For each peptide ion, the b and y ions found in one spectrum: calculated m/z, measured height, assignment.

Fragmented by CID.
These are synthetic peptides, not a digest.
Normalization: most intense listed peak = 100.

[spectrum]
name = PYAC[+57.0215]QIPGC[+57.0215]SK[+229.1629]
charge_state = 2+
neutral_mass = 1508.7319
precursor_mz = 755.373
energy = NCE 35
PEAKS
332.160 / 2.0 "b3"; 376.276 / 3.0 "y1";
463.308 / 3.0 "y2"; 492.191 / 3.0 "b4";
589.797 / 1.0 "y8^2"; 620.250 / 8.0 "b5";
623.338 / 2.0 "y3"; 625.315 / 2.0 "y9^2";
680.360 / 3.0 "y4"; 706.847 / 6.0 "y10^2";
733.334 / 46.0 "b6"; 777.413 / 100.0 "y5";
830.387 / 2.0 "b7"; 887.408 / 1.0 "b8";
890.497 / 8.0 "y6"; 1018.555 / 3.0 "y7";
1047.439 / 2.0 "b9"; 1134.471 / 2.0 "b10";
1178.586 / 3.0 "y8"; 1249.623 / 2.0 "y9"

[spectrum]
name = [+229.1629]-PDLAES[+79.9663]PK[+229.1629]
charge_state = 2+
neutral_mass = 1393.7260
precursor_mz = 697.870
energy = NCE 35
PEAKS
376.276 / 23.0 "y1"; 385.188 / 1.0 "y4^2";
442.250 / 12.0 "b2"; 473.328 / 100.0 "y2";
534.762 / 1.0 "y7^2"; 555.334 / 5.0 "b3";
626.371 / 22.0 "b4"; 640.327 / 24.0 "y3";
755.414 / 7.0 "b5"; 840.407 / 1.0 "y5";
922.412 / 4.0 "b6"; 953.491 / 6.0 "y6";
1019.465 / 2.0 "b7"; 1068.518 / 1.0 "y7"

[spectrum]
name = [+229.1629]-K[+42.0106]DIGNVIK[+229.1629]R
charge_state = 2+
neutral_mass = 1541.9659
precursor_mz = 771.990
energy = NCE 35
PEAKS
372.768 / 4.0 "y4^2"; 400.276 / 10.0 "b1";
458.301 / 1.0 "y6^2"; 506.305 / 1.0 "b7^2";
515.303 / 100.0 "b2"; 532.377 / 4.0 "y2";
572.356 / 4.0 "y8^2"; 628.387 / 9.0 "b3";
645.461 / 4.0 "y3"; 684.934 / 16.0 "b8^2";
685.408 / 12.0 "b4"; 744.529 / 6.0 "y4";
799.451 / 7.0 "b5"; 858.572 / 3.0 "y5";
898.520 / 8.0 "b6"; 915.594 / 16.0 "y6";
1011.604 / 8.0 "b7"; 1028.678 / 46.0 "y7";
1143.705 / 16.0 "y8"; 1368.861 / 12.0 "b8"

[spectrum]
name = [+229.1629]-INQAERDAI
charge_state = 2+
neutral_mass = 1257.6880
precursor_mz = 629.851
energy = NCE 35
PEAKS
343.254 / 9.0 "b1"; 457.297 / 12.0 "b2";
458.728 / 2.0 "y8^2"; 471.272 / 16.0 "b6^2";
474.267 / 15.0 "y4"; 528.785 / 100.0 "b7^2";
564.304 / 16.0 "b8^2"; 585.356 / 11.0 "b3";
603.310 / 2.0 "y5"; 656.393 / 11.0 "b4";
674.347 / 5.0 "y6"; 785.435 / 24.0 "b5";
802.405 / 4.0 "y7"; 916.448 / 20.0 "y8"

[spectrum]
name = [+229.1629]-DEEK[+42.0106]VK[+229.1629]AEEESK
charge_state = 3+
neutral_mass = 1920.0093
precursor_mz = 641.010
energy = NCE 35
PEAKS
234.145 / 7.0 "y2"; 345.197 / 11.0 "b1";
363.187 / 3.0 "y3"; 387.198 / 3.0 "b4^2";
436.732 / 1.0 "b5^2"; 474.240 / 8.0 "b2";
492.230 / 7.0 "y4"; 525.287 / 3.0 "y7^2";
574.822 / 5.0 "y8^2"; 603.282 / 9.0 "b3";
615.361 / 32.0 "b6^2"; 621.273 / 11.0 "y5";
650.879 / 14.0 "b7^2"; 659.874 / 5.0 "y9^2";
692.310 / 5.0 "y6"; 715.401 / 45.0 "b8^2";
724.396 / 6.0 "y10^2"; 773.388 / 8.0 "b4";
779.922 / 44.0 "b9^2"; 788.917 / 7.0 "y11^2";
844.443 / 100.0 "b10^2"; 872.456 / 6.0 "b5";
887.959 / 23.0 "b11^2"; 1049.568 / 2.0 "y7"

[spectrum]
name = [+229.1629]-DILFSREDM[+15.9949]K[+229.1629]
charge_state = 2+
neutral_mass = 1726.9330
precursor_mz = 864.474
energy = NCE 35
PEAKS
523.311 / 37.5 "y2"; 603.322 / 12.5 "b8^2";
692.379 / 100.0 "y9^2"; 1205.636 / 100.0 "b8"

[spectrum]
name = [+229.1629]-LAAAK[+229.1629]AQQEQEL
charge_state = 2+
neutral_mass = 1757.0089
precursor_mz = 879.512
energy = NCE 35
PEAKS
343.254 / 5.0 "b1"; 414.291 / 6.0 "b2";
485.328 / 7.0 "b3"; 492.834 / 4.0 "b6^2";
556.366 / 11.0 "b4"; 620.893 / 15.0 "b8^2";
646.304 / 1.0 "y5"; 685.414 / 37.0 "b9^2";
749.443 / 43.0 "b10^2"; 813.964 / 100.0 "b11^2";
845.400 / 1.0 "y7"; 913.624 / 10.0 "b5";
984.661 / 7.0 "b6"; 1112.719 / 8.0 "b7";
1202.658 / 6.0 "y8"; 1240.778 / 5.0 "b8";
1273.695 / 7.0 "y9"; 1344.732 / 5.0 "y10";
1369.820 / 3.0 "b9"; 1415.769 / 8.0 "y11"

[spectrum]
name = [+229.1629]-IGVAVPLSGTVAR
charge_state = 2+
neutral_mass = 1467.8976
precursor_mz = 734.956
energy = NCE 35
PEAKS
343.254 / 24.0 "b1"; 345.224 / 1.0 "y3";
400.276 / 29.0 "b2"; 400.735 / 5.0 "y8^2";
499.344 / 37.0 "b3"; 503.294 / 4.0 "y5";
563.833 / 1.0 "y12^2"; 570.381 / 63.0 "b4";
590.326 / 5.0 "y6"; 669.450 / 89.0 "b5";
703.410 / 13.0 "y7"; 766.502 / 1.0 "b6";
800.462 / 100.0 "y8"; 879.586 / 7.0 "b7";
899.531 / 31.0 "y9"; 966.619 / 4.0 "b8";
970.568 / 58.0 "y10"; 1023.640 / 3.0 "b9";
1069.636 / 11.0 "y11"; 1124.688 / 5.0 "b10";
1126.658 / 75.0 "y12"; 1223.756 / 3.0 "b11";
1294.793 / 7.0 "b12"

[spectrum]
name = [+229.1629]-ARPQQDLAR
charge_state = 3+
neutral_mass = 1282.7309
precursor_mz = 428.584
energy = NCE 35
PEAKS
175.119 / 18.8 "y1"; 229.158 / 8.3 "b2^2";
246.156 / 4.2 "y2"; 341.714 / 8.3 "b4^2";
359.240 / 39.6 "y3"; 405.743 / 14.6 "b5^2";
414.222 / 25.0 "y7^2"; 457.308 / 2.1 "b2";
463.256 / 100.0 "b6^2"; 474.267 / 12.5 "y4";
519.798 / 35.4 "b7^2"; 554.361 / 6.2 "b3";
555.317 / 72.9 "b8^2"; 602.326 / 8.3 "y5";
682.420 / 2.1 "b4"; 827.437 / 2.1 "y7"

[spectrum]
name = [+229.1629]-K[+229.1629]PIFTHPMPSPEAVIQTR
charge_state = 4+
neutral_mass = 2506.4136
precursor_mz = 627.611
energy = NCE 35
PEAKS
294.218 / 2.0 "b1^2"; 342.744 / 1.0 "b2^2";
344.211 / 1.0 "y6^2"; 394.918 / 16.0 "b6^3";
404.225 / 3.0 "y3"; 427.269 / 12.0 "b7^3";
457.259 / 27.0 "y8^2"; 470.949 / 35.0 "b8^3";
472.820 / 3.0 "b4^2"; 500.775 / 3.0 "y9^2";
503.300 / 2.0 "b9^3"; 517.309 / 10.0 "y4";
521.936 / 1.0 "y14^3"; 523.344 / 11.0 "b5^2";
532.311 / 9.0 "b10^3"; 549.301 / 32.0 "y10^2";
564.662 / 2.0 "b11^3"; 570.959 / 3.0 "y15^3";
587.428 / 4.0 "b1"; 591.874 / 93.0 "b6^2";
607.676 / 16.0 "b12^3"; 608.654 / 10.0 "y16^3";
614.821 / 2.0 "y11^2"; 616.378 / 8.0 "y5";
631.355 / 2.0 "b13^3"; 640.400 / 4.0 "b7^2";
641.005 / 5.0 "y17^3"; 663.348 / 10.0 "y12^2";
664.378 / 8.0 "b14^3"; 684.481 / 1.0 "b2";
687.415 / 9.0 "y6"; 702.073 / 2.0 "b15^3";
705.920 / 100.0 "b8^2"; 731.877 / 2.0 "y13^2";
744.759 / 3.0 "b16^3"; 754.447 / 1.0 "b9^2";
778.441 / 1.0 "b17^3"; 797.565 / 6.0 "b3";
816.457 / 4.0 "y7"; 846.489 / 1.0 "b11^2";
911.010 / 2.0 "b12^2"; 912.477 / 2.0 "y16^2";
913.510 / 16.0 "y8"; 946.529 / 2.0 "b13^2";
961.004 / 1.0 "y17^2"; 996.063 / 1.0 "b14^2";
1000.542 / 2.0 "y9"; 1045.681 / 2.0 "b5";
1097.595 / 30.0 "y10"

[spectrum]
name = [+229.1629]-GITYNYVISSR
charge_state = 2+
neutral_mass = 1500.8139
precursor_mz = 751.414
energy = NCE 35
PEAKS
287.192 / 26.3 "b1"; 349.183 / 5.3 "y3";
400.276 / 21.1 "b2"; 462.267 / 10.5 "y4";
501.323 / 100.0 "b3"; 561.336 / 10.5 "y5";
664.387 / 21.1 "b4"; 724.399 / 36.8 "y6";
778.430 / 52.6 "b5"; 838.442 / 21.1 "y7";
941.493 / 57.9 "b6"; 1001.505 / 26.3 "y8";
1040.561 / 73.7 "b7"; 1102.553 / 57.9 "y9";
1153.646 / 36.8 "b8"; 1215.637 / 10.5 "y10";
1240.677 / 5.3 "b9"; 1327.710 / 10.5 "b10"